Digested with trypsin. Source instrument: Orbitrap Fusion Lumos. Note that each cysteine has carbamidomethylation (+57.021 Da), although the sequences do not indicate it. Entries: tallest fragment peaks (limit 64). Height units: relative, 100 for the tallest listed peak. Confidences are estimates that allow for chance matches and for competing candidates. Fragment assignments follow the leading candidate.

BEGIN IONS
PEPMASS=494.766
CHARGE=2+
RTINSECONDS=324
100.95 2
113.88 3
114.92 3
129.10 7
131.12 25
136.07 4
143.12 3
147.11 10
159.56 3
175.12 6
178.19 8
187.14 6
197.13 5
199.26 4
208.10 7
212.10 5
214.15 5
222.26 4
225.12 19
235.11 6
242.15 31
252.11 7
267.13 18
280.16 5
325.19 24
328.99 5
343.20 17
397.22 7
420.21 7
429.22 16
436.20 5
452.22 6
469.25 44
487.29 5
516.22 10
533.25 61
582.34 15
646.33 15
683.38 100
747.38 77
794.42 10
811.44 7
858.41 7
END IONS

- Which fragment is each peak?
  y1 +R at 175.12 | y3 +NM[Oxidation] at 436.20 | y4 +P at 533.25 | y4^2 at 267.13 | y5 +L at 646.33 | y6 +T at 747.38 | b2 +IQ at 242.15 | b3 +T at 343.20 | y4-CH4SO at 469.25 | y4-NH3 at 516.22 | y5-CH4SO at 582.34 | y6-CH4SO at 683.38 | y7-CH4SO at 811.44 | y7-NH3 at 858.41 | y7-H2O^2 at 429.22 | b2-NH3 at 225.12 | b3-H2O at 325.19 | a2 at 214.15 | PN internal at 212.10

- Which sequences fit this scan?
  1) IQTLPNM[Oxidation]R	0.99

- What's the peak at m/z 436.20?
  The identity of the m/z 436.20 peak is y3: the last 3 residues (NMR), charge 1+.

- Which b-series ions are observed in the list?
  b2 and b3.